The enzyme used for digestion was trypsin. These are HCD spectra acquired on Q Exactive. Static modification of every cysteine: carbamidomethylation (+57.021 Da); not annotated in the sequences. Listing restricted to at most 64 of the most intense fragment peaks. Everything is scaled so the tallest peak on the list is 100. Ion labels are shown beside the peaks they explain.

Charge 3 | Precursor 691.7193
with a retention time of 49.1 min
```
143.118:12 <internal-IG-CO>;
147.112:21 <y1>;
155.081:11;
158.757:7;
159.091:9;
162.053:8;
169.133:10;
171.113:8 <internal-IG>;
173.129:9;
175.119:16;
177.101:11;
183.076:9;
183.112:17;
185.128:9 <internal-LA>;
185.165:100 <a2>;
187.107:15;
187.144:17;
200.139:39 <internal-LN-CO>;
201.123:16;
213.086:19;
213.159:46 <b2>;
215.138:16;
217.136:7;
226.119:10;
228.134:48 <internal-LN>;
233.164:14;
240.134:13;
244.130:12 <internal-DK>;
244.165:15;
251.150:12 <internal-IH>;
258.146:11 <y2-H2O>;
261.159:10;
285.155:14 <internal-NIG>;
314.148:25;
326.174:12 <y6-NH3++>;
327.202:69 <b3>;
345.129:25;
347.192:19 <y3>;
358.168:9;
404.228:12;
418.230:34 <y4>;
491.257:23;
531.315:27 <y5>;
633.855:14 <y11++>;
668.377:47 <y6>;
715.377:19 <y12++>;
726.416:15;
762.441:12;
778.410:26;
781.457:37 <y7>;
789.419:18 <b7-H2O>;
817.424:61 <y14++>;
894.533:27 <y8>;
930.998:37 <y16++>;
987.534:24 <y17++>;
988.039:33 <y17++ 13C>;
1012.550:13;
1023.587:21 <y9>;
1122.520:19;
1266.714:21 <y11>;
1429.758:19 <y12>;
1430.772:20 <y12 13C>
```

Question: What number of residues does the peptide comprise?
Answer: It contains 18 residues.

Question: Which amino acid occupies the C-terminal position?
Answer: Lysine [K].

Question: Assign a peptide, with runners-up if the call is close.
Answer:
* VLNIGFYDKEIIHLAAEK, high

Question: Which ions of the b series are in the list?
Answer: b2 and b3.

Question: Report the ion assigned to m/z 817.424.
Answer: Peak m/z 817.424 -> y14++: the last 14 residues (GFYDKEIIHLAAEK), charge 2+.

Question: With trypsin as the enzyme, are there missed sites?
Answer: 1, on the C-terminal side of K9.